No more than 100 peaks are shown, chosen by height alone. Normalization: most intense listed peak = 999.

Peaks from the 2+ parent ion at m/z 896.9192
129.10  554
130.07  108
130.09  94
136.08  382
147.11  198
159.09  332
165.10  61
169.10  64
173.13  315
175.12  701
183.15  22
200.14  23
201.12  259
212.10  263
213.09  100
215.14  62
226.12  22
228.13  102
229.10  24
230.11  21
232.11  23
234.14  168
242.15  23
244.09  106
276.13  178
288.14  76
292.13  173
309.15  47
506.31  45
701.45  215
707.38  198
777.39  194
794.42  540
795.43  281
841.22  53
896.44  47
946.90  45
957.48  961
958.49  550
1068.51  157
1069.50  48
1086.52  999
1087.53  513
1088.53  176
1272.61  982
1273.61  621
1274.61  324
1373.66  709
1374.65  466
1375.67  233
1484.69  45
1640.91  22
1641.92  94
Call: SGFQTWEYSSNFALR - 0.99
Modifications: none
Formula: C82H113N21O25
Monoisotopic mass: 1791.8216 Da
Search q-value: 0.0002
Residues whose order the peaks leave open: S1-F3, S10-N11, F12-L14
Peak assignments:
136.08: imm. Y
159.09: imm. W
175.12: y1
212.10: internal QT-H2O
230.11: internal QT
276.13: internal FQ
288.14: internal TW
292.13: b3
506.31: y4
707.38: y6
777.39: y7-NH3
794.42: y7
957.48: y8
958.49: y8 M+1
1068.51: y9-H2O
1086.52: y9
1087.53: y9 M+1
1088.53: y9 M+2
1272.61: y10
1273.61: y10 M+1
1274.61: y10 M+2
1373.66: y11
1374.65: y11 M+1
1375.67: y11 M+2
1484.69: y12-NH3

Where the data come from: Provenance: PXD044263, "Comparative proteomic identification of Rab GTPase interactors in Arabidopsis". The sample material stems from Arabidopsis thaliana. Sample details: strain: Col-0; material: roots; treatment: naphthyl acetic acid; dose: 5 µM; time: 3 days after treatment (17 days growth); medium: 0.3x Murashige and Skoog, 1% sucrose, liquid; extract: anti-GFP co-immunoprecipitation of crosslinked microsomes. enzyme=trypsin. What were the spectra measured on? Q Exactive.